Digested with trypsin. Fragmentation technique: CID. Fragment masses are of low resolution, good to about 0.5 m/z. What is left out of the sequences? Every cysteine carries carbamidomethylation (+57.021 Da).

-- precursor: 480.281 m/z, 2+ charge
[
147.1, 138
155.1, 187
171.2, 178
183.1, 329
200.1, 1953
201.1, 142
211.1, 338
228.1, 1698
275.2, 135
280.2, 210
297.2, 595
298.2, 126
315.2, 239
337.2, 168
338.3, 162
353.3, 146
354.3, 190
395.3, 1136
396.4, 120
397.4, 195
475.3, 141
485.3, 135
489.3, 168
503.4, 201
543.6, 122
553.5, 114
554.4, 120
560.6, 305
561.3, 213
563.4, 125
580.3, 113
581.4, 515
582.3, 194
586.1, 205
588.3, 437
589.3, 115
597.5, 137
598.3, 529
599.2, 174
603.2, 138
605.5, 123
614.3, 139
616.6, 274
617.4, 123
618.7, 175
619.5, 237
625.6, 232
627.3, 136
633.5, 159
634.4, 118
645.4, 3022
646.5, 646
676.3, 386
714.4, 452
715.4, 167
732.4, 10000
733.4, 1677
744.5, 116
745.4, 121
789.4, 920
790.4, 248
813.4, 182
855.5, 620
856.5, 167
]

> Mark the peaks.
588.3 y5, 645.4 y6, 732.4 y7, 228.1 b2, 315.2 b3, 598.3 b6, 714.4 y7-18, 211.1 b2-17, 297.2 b3-18, 581.4 b6-17, 200.1 a2, 582.3 b6-17 isotope, 589.3 y5 isotope, 599.2 b6 isotope, 646.5 y6 isotope, 715.4 y7-18 isotope, 733.4 y7 isotope

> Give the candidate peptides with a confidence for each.
NLSGLLSQK (prob. 0.99)